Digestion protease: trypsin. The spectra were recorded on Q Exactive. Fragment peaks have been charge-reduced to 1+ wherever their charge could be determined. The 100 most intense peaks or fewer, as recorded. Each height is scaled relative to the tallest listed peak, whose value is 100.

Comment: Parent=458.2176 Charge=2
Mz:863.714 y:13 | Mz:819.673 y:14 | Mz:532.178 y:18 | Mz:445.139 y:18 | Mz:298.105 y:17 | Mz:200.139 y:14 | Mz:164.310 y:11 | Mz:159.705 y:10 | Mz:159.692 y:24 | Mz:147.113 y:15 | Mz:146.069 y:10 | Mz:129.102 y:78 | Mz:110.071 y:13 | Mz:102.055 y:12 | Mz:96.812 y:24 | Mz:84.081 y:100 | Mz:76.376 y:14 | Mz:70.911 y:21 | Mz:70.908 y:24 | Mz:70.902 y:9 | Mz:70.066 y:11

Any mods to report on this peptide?
Yes (oxidation on M6 and trioxidation on C7).

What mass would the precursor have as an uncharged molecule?
914.421 Da, found by subtracting 1.00728 from the m/z and multiplying the difference by 2.

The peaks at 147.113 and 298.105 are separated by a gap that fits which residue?
For a gap of 150.992, the match is cysteine (C) with trioxidation, with residue mass 150.994.

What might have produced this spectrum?
KAALSM(ox)C(triox)K
Conf.: highly likely

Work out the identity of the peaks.
84.08 (immonium K-NH3), 129.10 (y1-H2O+), 532.18 (y4+), 445.14 (y3+), 298.11 (y2+), 147.11 (y1+), 200.14 (b2+)

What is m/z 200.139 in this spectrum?
The peak at m/z 200.139 is assigned to b2+, which represents the first 2 residues (KA), charge 1+.

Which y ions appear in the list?
y1, y2, y3 and y4.

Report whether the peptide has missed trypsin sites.
The count is 1, after K1.

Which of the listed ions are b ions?
b2.